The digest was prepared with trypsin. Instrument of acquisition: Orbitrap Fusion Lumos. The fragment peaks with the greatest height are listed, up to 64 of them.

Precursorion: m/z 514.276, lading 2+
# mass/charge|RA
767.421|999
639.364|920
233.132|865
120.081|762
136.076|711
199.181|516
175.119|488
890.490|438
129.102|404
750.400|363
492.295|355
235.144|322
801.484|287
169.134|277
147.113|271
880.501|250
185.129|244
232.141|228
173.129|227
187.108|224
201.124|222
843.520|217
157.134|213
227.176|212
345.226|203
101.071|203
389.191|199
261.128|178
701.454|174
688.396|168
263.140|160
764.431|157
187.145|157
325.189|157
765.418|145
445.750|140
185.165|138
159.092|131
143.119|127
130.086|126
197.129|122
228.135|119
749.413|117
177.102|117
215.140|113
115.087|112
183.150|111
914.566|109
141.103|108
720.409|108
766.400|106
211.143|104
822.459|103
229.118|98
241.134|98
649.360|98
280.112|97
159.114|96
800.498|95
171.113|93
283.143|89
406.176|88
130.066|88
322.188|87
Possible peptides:
  M[+15.9949]LQFFLGR [almost certain]
Calculated monoisotopic mass: 1026.5321 Da
Cleavages seen: 7 of 7
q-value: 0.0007
Order not fixed by the main ion series: none
Ions assigned:
175.119,y1
232.141,y2
345.226,y3
492.295,y4
639.364,y5
767.421,y6
880.501,y7
261.128,b2
389.191,b3
750.400,y6-NH3
197.129,b2-CH4SO
325.189,b3-CH4SO
233.132,a2
101.071,imm. Q
120.081,imm. F